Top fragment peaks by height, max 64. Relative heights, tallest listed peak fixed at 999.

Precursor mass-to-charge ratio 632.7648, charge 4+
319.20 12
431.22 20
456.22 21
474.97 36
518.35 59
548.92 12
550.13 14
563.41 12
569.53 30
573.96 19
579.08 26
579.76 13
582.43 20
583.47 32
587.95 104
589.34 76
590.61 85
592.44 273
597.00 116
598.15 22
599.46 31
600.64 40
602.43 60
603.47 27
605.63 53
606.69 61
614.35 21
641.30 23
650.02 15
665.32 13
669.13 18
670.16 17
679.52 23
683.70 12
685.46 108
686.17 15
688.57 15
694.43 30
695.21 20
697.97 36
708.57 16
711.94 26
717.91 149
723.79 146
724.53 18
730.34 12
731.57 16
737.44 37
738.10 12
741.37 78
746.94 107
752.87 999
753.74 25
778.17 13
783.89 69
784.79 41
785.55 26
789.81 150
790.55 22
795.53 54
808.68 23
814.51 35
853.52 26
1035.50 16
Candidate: [Formyl]-SGQSSYGQHSSGSSQSSGYGQHGSR
Confidence: very low, 30%
Lower-ranked matches: SGQSS[Formyl]YGQHSSGSSQSSGYGQHGSR (very low, 20%); SGQS[Formyl]SYGQHSSGSSQSSGYGQHGSR (very low, 20%); S[Formyl]GQSSYGQHSSGSSQSSGYGQHGSR (very low, 15%)
The fragments leave the site open.
From protein: Filaggrin-2 (FLG2, Q5D862)
Organism: Homo sapiens
Identified fragments for the first candidate: y20(3+) = 685.46, y15(2+) = 741.37, y14(2+) = 697.97, y17(2+) = 853.52, y6 = 641.30, y4 = 456.22

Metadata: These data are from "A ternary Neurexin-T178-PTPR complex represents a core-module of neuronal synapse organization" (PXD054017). The study covers Mus musculus and Rattus norvegicus. Conditions of this sample: material: brain membrane fraction; treatment: affinity purification with anti-XKR6; method: Orbitrap Elite, CID top10. Protease used: trypsin. Low-resolution MS/MS; allow 0.5 m/z on fragment masses.